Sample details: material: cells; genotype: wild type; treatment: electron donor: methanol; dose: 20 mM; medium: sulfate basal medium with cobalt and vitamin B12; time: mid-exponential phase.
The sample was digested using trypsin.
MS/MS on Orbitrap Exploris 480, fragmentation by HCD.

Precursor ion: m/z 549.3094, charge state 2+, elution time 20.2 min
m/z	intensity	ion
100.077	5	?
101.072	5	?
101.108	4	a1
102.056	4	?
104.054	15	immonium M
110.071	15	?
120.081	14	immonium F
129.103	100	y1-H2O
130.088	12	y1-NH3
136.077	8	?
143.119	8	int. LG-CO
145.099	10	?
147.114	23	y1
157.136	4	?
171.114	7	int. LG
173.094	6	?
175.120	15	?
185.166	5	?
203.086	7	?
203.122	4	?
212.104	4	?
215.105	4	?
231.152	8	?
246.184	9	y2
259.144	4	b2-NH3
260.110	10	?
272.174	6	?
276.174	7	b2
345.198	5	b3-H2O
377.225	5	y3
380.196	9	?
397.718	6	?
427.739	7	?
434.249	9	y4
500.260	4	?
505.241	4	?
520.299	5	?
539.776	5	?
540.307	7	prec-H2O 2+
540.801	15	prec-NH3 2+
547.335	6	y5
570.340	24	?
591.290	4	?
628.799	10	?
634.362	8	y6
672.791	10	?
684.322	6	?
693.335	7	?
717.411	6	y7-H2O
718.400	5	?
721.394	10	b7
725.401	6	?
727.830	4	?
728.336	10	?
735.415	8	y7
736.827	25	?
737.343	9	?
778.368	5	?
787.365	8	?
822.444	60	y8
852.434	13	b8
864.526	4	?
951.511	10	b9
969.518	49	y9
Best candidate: KFSTSLGMVK, almost certain, 99%
PTMs: none | Elemental formula: C49H84N12O14S | Error: +8.4 ppm | Share of listed intensity explained: 58% | Backbone bonds with an ion: 9 of 9 | Source protein: PSP1 C-terminal domain-containing protein (C3Y92_16450, A0A4P6HPN9) | Position in protein: 225-234 | Stretches of unproven order: none